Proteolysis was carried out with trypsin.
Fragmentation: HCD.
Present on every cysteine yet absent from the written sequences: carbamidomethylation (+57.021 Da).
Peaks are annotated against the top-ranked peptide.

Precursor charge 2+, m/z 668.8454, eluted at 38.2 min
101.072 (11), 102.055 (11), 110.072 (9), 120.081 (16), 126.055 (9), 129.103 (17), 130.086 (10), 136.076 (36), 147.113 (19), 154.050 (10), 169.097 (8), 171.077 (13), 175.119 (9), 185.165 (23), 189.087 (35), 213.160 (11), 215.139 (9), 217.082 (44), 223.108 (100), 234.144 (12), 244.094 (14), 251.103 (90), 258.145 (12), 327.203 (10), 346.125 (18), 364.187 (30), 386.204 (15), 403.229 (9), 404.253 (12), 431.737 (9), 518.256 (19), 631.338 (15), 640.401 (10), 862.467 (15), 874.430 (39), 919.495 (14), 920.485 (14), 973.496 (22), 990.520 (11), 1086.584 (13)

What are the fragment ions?
147.11: y1 | 403.23: y3 | 518.26: y4 | 631.34: y5 | 874.43: y7 | 973.50: y8 | 1086.58: y9 | 251.10: b2 | 364.19: b3 | 129.10: y1-H2O | 130.09: y1-NH3 | 258.15: y2-NH3 | 386.20: y3-NH3 | 223.11: a2 | 185.17: internal LV-CO | 213.16: internal LV | 244.09: internal NE | 327.20: internal LVN | 101.07: imm Q | 102.06: imm E | 136.08: imm Y

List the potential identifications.
1. SYLVNELDQQK (99%)

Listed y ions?
y1, y3, y4, y5, y7, y8 and y9.

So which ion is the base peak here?
The m/z 223.108 peak is a2, meaning the first 2 residues (SY), charge 1+, minus CO.